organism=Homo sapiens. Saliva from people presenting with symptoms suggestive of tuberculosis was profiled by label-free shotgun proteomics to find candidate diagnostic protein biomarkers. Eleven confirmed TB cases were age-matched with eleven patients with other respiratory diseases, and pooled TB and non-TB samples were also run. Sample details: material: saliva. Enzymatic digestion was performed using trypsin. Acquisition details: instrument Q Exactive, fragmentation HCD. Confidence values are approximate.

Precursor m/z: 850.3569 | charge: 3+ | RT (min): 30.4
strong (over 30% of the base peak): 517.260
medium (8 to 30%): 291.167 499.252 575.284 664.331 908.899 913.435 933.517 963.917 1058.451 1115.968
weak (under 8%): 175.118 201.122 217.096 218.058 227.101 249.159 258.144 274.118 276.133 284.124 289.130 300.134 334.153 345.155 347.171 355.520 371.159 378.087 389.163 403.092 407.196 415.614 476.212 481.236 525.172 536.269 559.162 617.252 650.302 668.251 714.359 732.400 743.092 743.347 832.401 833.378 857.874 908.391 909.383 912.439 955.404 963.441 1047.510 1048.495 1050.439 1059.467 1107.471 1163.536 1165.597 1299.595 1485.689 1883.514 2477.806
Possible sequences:
1. GNFDGDQTNDWHDSQEKPAMEK [90%]
Mods: none
Elemental formula: C106H153N31O41S
Theoretical neutral mass: 2548.0561 Da
Matched intensity: 25%
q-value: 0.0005
Source protein: IgGFc-binding protein (FCGBP, Q9Y6R7)
Species: Homo sapiens
Neutral mass: 2548.049 Da
Residues the ladder does not order: G1-F3, G5-Q7, N9-D10, H12-D13, S14-K17, P18-A19, M20-K22
What each peak is:
y2-H2O 258.144
y3 407.196
y5 575.284
y11++ 650.302
y12++ 743.347
y14++ 857.874
y15++ 908.391
y15++ iso1 908.899
y16-NH3++ 963.917
y9 1047.510
y18++ 1058.451
y19++ 1115.968
y11 1299.595
y12 1485.689